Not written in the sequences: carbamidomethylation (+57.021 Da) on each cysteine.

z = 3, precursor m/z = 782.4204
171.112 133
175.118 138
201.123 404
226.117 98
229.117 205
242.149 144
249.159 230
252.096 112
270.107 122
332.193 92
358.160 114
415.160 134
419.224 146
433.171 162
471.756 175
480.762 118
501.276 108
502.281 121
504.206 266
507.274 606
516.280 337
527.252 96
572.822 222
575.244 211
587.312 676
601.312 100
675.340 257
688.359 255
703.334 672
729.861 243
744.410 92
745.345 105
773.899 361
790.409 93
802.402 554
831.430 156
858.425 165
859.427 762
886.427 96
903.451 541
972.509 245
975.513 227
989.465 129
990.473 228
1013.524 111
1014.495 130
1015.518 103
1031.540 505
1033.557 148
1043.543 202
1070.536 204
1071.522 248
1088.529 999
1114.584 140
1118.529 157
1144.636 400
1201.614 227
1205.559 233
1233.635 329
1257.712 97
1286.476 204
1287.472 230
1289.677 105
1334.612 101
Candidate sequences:
- AVAIM[Oxidation]KSAATALIGQTNTPASGGAK	99%
Molecular formula: C99H173N29O34S | Mass error: -1.1 ppm | Matched intensity: 43% | Observed mass: 2344.239 Da | Residues the ladder does not order: A1-V2, I4-T10, G14-Q15, P19-A20, G22-K25
Identified fragments:
- 1088.529: y12
- 587.312: y7
- 507.274: b11-H2O 2+
- 802.402: y9
- 903.451: y10
- 201.123: y2-NH3
- 1144.636: b12
- 516.280: b11 2+
- 688.359: y8
- 1201.614: y13
- 572.822: b12 2+
- 1043.543: y22-H2O 2+
- 471.756: b10-H2O 2+
- 419.224: y5
- 242.149: b3
- 171.112: b2
- 480.762: b10 2+
- 601.312: y13 2+
- 1257.712: b13
- 886.427: y10-NH3
- 332.193: y4

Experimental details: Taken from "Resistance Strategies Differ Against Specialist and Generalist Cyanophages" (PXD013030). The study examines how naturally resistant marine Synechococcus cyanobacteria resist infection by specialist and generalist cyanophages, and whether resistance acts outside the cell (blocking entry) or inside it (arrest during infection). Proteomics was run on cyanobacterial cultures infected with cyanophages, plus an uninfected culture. Conditions of this sample: organism: Synechococcus; treatment: cyanophage infection. Proteolysis: trypsin. Fragmentation was carried out by HCD, with Q Exactive as the instrument.